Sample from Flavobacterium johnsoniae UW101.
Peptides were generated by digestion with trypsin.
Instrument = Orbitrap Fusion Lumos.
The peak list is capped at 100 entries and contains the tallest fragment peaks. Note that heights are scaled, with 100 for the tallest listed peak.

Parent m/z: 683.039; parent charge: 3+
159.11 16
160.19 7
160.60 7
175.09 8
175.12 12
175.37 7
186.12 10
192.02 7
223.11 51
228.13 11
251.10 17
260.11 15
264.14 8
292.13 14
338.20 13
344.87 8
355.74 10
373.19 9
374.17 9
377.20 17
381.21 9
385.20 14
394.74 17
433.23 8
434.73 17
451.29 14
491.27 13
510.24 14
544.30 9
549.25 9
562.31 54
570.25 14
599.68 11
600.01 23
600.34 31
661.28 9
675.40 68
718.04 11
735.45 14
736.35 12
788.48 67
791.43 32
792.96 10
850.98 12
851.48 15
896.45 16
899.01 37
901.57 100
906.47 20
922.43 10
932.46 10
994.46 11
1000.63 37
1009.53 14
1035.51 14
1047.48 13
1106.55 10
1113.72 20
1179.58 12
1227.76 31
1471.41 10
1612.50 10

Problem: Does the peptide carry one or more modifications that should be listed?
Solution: Yes - carbamidomethylation on K14.

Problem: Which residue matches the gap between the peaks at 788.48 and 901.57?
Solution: A gap of 113.09 fits leucine or isoleucine (L/I), residue mass 113.08.

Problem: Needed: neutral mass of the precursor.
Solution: Applying (m/z − 1.00728) × 3 yields 2046.095 Da.

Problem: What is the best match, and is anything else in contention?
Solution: YSPDDNKNLVLLLK[Carbamidomethyl]AMR, probability 90%

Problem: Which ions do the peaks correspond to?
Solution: y1 at 175.12, a2 at 223.11, internal NL at 228.13, b2 at 251.10, y5++ at 338.20, y3 at 377.20, y6++ at 394.74, y7++ at 451.29, y4-H2O at 544.30, y4 at 562.31, internal PDDNK at 570.25, y15+++ at 599.68, y5 at 675.40, y12++ at 735.45, y6 at 788.48, y13++ at 792.96, y15++ at 899.01, y7 at 901.57, y8 at 1000.63, b9 at 1047.48, y9 at 1113.72, y10 at 1227.76